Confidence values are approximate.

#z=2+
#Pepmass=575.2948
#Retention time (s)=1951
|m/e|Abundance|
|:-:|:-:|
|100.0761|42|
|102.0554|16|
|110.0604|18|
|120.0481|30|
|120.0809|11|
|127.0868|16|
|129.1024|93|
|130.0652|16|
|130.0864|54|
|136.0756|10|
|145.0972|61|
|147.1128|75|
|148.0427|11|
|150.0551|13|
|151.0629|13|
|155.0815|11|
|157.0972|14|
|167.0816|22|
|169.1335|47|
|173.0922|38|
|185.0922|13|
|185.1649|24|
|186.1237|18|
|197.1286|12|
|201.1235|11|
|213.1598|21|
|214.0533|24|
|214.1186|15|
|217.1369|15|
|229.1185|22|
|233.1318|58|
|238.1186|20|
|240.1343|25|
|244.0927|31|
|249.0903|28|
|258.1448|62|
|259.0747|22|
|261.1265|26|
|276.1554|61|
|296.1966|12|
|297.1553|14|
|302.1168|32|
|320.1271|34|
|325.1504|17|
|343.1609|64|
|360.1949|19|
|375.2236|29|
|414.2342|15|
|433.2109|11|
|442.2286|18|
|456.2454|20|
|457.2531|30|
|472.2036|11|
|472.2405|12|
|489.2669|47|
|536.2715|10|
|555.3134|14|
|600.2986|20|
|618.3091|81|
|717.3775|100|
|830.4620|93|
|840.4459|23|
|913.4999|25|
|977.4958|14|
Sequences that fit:
- ATM(ox)LVENVEK 0.99
Modifications: oxidation on M3
Elemental formula: C48H84N12O18S
Monoisotopic mass: 1148.5747 Da
Error: +0.3 ppm
Explained intensity: 73%
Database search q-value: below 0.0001
From protein: Long-chain-fatty-acid--CoA ligase 5 (Acsl5, Q8JZR0)
Organism: Mus musculus
Fragment ions: Imm-E = 102.0554 | y1-H2O = 129.1024 | y1-NH3 = 130.0864 | a2 = 145.0972 | y1 = 147.1128 | b2-H2O = 155.0815 | b2 = 173.0922 | internal-LV-CO = 185.1649 | internal-NV-CO = 186.1237 | internal-VE-CO = 201.1235 | internal-LV = 213.1598 | internal-NV = 214.1186 | internal-VE = 229.1185 | internal-M(ox)L-CO = 233.1318 | internal-EN = 244.0927 | internal-TM(ox) = 249.0903 | y2-H2O = 258.1448 | internal-M(ox)L = 261.1265 | y2 = 276.1554 | b3-H2O = 302.1168 | b3 = 320.1271 | internal-VEN-H2O = 325.1504 | internal-VEN = 343.1609 | internal-M(ox)LV = 360.1949 | y3 = 375.2236 | b4 = 433.2109 | internal-VENV = 442.2286 | internal-LVEN = 456.2454 | internal-ENVE = 472.2036 | y4-NH3 = 472.2405 | y4 = 489.2669 | y5-H2O = 600.2986 | y5 = 618.3091 | y6 = 717.3775 | y7 = 830.4620 | y8-CH4SO = 913.4999 | y8 = 977.4958

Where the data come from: The sample is from Mus musculus. For digestion, trypsin was used. Ion dissociation was performed by HCD.